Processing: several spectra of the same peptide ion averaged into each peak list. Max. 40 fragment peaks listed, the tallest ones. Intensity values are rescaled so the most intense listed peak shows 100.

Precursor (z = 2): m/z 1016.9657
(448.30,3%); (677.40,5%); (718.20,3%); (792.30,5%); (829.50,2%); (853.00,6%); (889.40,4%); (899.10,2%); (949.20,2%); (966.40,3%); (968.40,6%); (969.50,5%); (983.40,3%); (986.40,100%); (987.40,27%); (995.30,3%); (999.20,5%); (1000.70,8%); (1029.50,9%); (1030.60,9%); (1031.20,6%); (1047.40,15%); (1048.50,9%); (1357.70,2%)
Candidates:
#1 SLESQNM[+15.9949]QLPPDNDTATR (90%)
Modified residues: oxidation on M7
Theoretical neutral mass: 2031.9167 Da
Share of listed intensity explained: 76%
Cleavages seen: 5 of 17
Source protein: Syntaxin-like protein psy1 (psy1, Q9USH7)
Order not fixed by the main ion series: S1-L9, N13-D14, T15-R18
Ion assignments: 448.30 [y4]; 677.40 [y6]; 792.30 [y7]; 889.40 [y8]; 968.40 [y9-H2O]; 986.40 [y9]; 987.40 [y9 isotope]; 1029.50 [b9-H2O]; 1047.40 [b9]; 1048.50 [b9 isotope]

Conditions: The sample was sourced from Schizosaccharomyces pombe. These are CID spectra. Fragment tolerance: 0.5 m/z.